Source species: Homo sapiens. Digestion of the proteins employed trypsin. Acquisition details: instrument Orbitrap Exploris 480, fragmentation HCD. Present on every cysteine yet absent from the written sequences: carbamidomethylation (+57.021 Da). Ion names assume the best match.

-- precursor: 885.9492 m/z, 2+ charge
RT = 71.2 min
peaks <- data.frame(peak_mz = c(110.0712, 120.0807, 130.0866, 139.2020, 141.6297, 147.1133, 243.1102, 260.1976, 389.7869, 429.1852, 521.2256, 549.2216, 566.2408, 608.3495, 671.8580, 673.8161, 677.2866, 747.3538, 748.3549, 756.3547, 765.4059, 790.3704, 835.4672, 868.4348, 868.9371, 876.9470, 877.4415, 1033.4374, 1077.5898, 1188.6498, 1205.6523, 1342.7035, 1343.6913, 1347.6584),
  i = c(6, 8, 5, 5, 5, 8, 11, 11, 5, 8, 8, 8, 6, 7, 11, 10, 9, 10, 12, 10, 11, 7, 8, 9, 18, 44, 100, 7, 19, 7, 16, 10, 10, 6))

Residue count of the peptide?
It has 14 residues.

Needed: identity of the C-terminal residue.
Lysine (K).

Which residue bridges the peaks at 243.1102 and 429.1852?
Taking the difference yields 186.0750, in agreement with tryptophan (W), residue mass 186.0793.

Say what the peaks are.
147.1133	y1
260.1976	y2
608.3495	y5
835.4672	y7
1077.5898	y9
1205.6523	y10
1342.7035	y11
671.8580	y11^2
243.1102	b2
429.1852	b3
566.2408	b4
756.3547	b12^2
130.0866	y1-NH3
549.2216	b4-NH3
677.2866	b5-NH3
790.3704	b6-NH3
1033.4374	b8-NH3
673.8161	b11-H2O^2
747.3538	b12-H2O^2
876.9470	p-H2O^2
877.4415	p-NH3^2
110.0712	imm(H)
120.0807	imm(F)

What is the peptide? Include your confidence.
QNWHQLENLSNFIK (confidence 0.99)

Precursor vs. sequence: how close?
The mass error is -0.6 ppm, as the calculated m/z is 885.9497.

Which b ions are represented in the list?
b2, b3, b4 and b12.

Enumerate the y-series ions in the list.
y1, y2, y5, y7, y9, y10 and y11.

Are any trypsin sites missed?
No.